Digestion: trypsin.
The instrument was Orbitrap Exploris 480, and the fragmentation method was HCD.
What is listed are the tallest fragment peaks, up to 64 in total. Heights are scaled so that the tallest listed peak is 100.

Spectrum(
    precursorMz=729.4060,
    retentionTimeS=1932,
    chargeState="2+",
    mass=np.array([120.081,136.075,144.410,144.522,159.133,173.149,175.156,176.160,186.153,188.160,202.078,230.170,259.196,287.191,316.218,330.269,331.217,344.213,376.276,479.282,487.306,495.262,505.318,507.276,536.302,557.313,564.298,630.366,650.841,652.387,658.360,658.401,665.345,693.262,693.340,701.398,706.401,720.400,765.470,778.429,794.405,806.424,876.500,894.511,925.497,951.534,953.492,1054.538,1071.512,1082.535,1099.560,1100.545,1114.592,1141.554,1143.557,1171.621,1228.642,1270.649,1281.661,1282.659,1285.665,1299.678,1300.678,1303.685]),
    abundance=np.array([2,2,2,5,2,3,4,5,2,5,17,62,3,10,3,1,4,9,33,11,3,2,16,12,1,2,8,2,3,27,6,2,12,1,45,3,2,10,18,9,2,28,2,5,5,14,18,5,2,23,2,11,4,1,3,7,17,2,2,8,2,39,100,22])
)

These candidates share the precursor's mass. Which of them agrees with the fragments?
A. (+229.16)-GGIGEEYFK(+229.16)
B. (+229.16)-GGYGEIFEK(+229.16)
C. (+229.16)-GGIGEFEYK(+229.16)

B, that is, (+229.16)-GGYGEIFEK(+229.16). How many b and y ions match? 6 for A, 16 for B and 6 for C.

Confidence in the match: 0.99
Peaks accounted for: [(376.28, "y(1)"), (505.32, "y(2)"), (652.39, "y(3)"), (765.47, "y(4)"), (894.51, "y(5)"), (951.53, "y(6)"), (1114.59, "y(7)"), (1171.62, "y(8)"), (287.19, "b(1)"), (344.21, "b(2)"), (507.28, "b(3)"), (564.30, "b(4)"), (693.34, "b(5)"), (806.42, "b(6)"), (953.49, "b(7)"), (1082.54, "b(8)"), (487.31, "y(2)-H2O"), (876.50, "y(5)-H2O"), (259.20, "a(1)"), (316.22, "a(2)"), (479.28, "a(3)"), (536.30, "a(4)"), (665.35, "a(5)"), (778.43, "a(6)"), (925.50, "a(7)"), (1054.54, "a(8)"), (720.40, "precursor-H2O^2"), (120.08, "F immonium"), (136.08, "Y immonium"), (230.17, "whole tag")]